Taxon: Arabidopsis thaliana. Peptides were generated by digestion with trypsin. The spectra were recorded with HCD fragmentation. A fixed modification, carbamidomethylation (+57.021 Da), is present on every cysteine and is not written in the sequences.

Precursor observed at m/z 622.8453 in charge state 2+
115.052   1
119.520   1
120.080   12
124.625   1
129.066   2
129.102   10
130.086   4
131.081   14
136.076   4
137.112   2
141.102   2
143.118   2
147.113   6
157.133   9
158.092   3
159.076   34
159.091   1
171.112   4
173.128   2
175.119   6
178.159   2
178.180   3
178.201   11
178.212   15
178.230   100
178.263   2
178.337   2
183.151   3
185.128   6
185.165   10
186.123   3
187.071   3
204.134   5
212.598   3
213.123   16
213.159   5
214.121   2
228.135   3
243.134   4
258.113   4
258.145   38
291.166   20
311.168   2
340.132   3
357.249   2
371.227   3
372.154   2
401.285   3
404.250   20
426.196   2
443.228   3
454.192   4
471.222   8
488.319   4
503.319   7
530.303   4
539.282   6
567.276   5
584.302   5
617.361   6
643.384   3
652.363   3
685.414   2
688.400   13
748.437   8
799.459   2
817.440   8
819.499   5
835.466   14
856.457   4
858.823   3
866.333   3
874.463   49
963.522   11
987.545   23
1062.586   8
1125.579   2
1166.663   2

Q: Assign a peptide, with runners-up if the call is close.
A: SAVLGEANVLSGK (99%)

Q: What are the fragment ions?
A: y1 at 147.113 | y2 at 204.134 | y3 at 291.166 | y4 at 404.250 | y5 at 503.319 | y6 at 617.361 | y7 at 688.400 | y8 at 817.440 | y9 at 874.463 | y10 at 987.545 | b2 at 159.076 | b3 at 258.145 | b4 at 371.227 | y1-H2O at 129.102 | y1-NH3 at 130.086 | y2-H2O at 186.123 | y9-H2O at 856.457 | b6-H2O at 539.282 | a2 at 131.081 | internal-AV-CO at 143.118 | internal-AV at 171.112 | internal-VL-CO at 185.165 | internal-GE at 187.071 | internal-VL at 213.159 | internal-NV at 214.121

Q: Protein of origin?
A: Homeobox-DDT domain protein RLT1 (RLT1, F4HY56), residues 863 to 875 (other genes whose proteins hold it: 3).